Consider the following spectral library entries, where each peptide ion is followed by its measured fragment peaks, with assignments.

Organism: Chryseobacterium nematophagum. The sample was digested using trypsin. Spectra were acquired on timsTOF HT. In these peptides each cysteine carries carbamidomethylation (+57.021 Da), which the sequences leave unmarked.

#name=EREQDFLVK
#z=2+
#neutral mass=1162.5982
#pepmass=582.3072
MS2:
269.123 / 2.0 b2-NH3+
459.718 / 1.0 b7++
506.333 / 5.7 y4+
506.345 / 1.1
517.786 / 1.5 y8++
529.238 / 1.7 REQD internal
543.251 / 1.6 b4+
567.285 / 1.9
586.286 / 1.0
586.302 / 1.0
640.269 / 3.3 b5-H2O+
641.250 / 1.8 b5-NH3+
658.280 / 39.4 b5+
676.300 / 1.8
680.373 / 1.2
749.423 / 1.4 y6+
759.327 / 1.3
777.357 / 6.8 a6+
787.341 / 1.8 b6-H2O+
788.323 / 1.4 b6-NH3+
805.349 / 33.1 b6+
890.440 / 11.1 a7+
891.424 / 1.2
900.426 / 1.0 b7-H2O+
901.424 / 1.3
918.433 / 34.7 b7+
923.457 / 1.5
989.502 / 6.4 a8+
1017.501 / 14.7 b8+
1017.522 / 2.1
1018.519 / 2.9
1034.504 / 1.9
1034.564 / 3.3 y8+
1035.522 / 1.4
1050.464 / 1.4
1052.496 / 1.1
1145.599 / 7.7
1162.513 / 1.6
1163.607 / 100.0 prec+
Certainty: near certain, 99%

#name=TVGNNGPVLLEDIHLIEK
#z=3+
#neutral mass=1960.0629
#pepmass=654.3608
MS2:
389.237 / 8.8 y3+
502.327 / 8.8 y4+
505.200 / 9.5
522.230 / 9.2
592.325 / 14.1
611.856 / 13.5 y10++
616.357 / 9.4
618.294 / 8.3
632.326 / 16.4
639.388 / 12.7 y5+
649.363 / 12.2
649.666 / 9.2
662.372 / 9.6
670.369 / 20.4
673.444 / 9.7
675.347 / 35.4
707.350 / 10.8
710.425 / 18.8
721.342 / 13.2
721.390 / 17.0
731.376 / 44.5
735.387 / 9.6
735.887 / 10.3
752.468 / 13.6 y6+
769.438 / 8.2
787.425 / 28.2
791.405 / 9.6
795.448 / 8.9 y14++
814.402 / 9.0
844.468 / 16.5
851.456 / 8.2
867.480 / 9.9
867.493 / 15.5 y7+
867.508 / 15.5
880.983 / 19.0 y16++
885.934 / 10.2
902.484 / 18.1
903.493 / 20.4
930.958 / 11.9
972.472 / 9.0
996.535 / 33.4 y8+
1109.619 / 54.6 y9+
1112.626 / 10.3
1149.561 / 18.6
1222.702 / 29.4 y10+
1239.712 / 13.2
1266.634 / 11.4
1350.680 / 44.3
1418.816 / 31.6 y12+
1462.754 / 100.0
1471.793 / 8.6
1475.854 / 42.4 y13+
1526.780 / 29.6
1574.841 / 44.7
1655.814 / 9.5
1703.902 / 9.1 y15+
1712.847 / 16.2
1741.924 / 36.5
1752.858 / 11.4
1760.993 / 10.9
1761.957 / 38.6
1763.871 / 20.5
1860.985 / 27.7
1964.999 / 48.0
Certainty: near certain, 99%

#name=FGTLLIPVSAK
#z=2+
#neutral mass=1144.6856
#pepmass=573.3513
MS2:
254.150 / 1.4
260.139 / 1.6
288.130 / 5.8 b3-H2O+
305.174 / 1.9
305.181 / 8.5 y3+
306.142 / 6.9 b3+
306.153 / 2.3
310.211 / 3.8 IPV internal
328.224 / 2.3 TLL internal
355.197 / 6.4 PVSA internal
373.206 / 4.3
373.223 / 9.8
385.242 / 3.0
391.232 / 3.3 a4+
391.238 / 2.0
401.221 / 5.9 b4-H2O+
404.250 / 3.4 y4+
419.234 / 3.9 b4+
420.228 / 1.9
423.298 / 2.6 LIPV internal
444.716 / 2.2
450.276 / 1.6
462.303 / 1.7 y9-H2O++
480.325 / 2.1
483.295 / 2.2 y5-H2O+
484.294 / 2.6
486.309 / 3.6
487.292 / 3.7
488.287 / 2.1
490.812 / 7.8 y10-H2O++
491.274 / 1.5
491.321 / 1.9
498.328 / 1.8
501.280 / 1.8
501.305 / 100.0 y5+
504.318 / 8.7 a5+
514.305 / 8.8 b5-H2O+
532.314 / 8.7 b5+
542.326 / 2.7
564.345 / 2.6 prec-H2O++
564.849 / 3.3 prec-H2O++ isotope
596.373 / 3.7 y6-H2O+
599.391 / 3.1
614.388 / 73.3 y6+
614.410 / 1.7
627.386 / 6.5 b6-H2O+
647.360 / 1.4
676.435 / 1.4
709.463 / 1.5 y7-H2O+
724.369 / 2.8
727.450 / 1.8
727.472 / 77.4 y7+
810.396 / 6.1
840.558 / 16.2 y8+
841.548 / 3.4
910.459 / 1.8
923.585 / 2.3 y9-H2O+
935.560 / 1.7
941.598 / 6.3 y9+
980.614 / 10.0 y10-H2O+
981.637 / 2.0
998.625 / 16.6 y10+
1046.525 / 4.4
1145.580 / 3.7
Certainty: near certain, 99%